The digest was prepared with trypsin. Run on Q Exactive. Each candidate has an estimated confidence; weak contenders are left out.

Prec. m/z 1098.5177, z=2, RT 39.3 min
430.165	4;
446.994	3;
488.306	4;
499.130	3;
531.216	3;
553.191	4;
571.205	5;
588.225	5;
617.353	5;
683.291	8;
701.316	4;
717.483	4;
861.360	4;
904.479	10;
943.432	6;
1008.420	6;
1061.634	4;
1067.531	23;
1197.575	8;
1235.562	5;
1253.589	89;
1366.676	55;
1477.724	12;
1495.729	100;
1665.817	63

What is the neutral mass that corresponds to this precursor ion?
Subtract 1.00728 from the m/z and multiply the result by 2: 2195.021 Da.

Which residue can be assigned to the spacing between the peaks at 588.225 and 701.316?
The interval measures 113.091 and matches leucine or isoleucine (L/I), residue mass 113.084.

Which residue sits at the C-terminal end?
It is lysine (K).

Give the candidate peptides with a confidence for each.
NGEETGIELGEYSEAEELVK [99%]

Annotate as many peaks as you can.
430.165 [b4], 488.306 [y4], 571.205 [b6-NH3], 588.225 [b6], 617.353 [y5], 683.291 [b7-H2O], 701.316 [b7], 904.479 [y8], 943.432 [b9], 1067.531 [y9], 1235.562 [y11-H2O], 1253.589 [y11], 1366.676 [y12], 1477.724 [y13-H2O], 1495.729 [y13], 1665.817 [y15]

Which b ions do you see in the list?
b4, b6, b7 and b9.

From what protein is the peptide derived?
Protein PAM71-homolog, chloroplastic (PAM71-HL, Q9T0H9), residues 243 to 262; number of other genes with the same peptide: 4.

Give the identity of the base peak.
The peak at m/z 1495.729 belongs to y13, i.e. the last 13 residues (ELGEYSEAEELVK), charge 1+.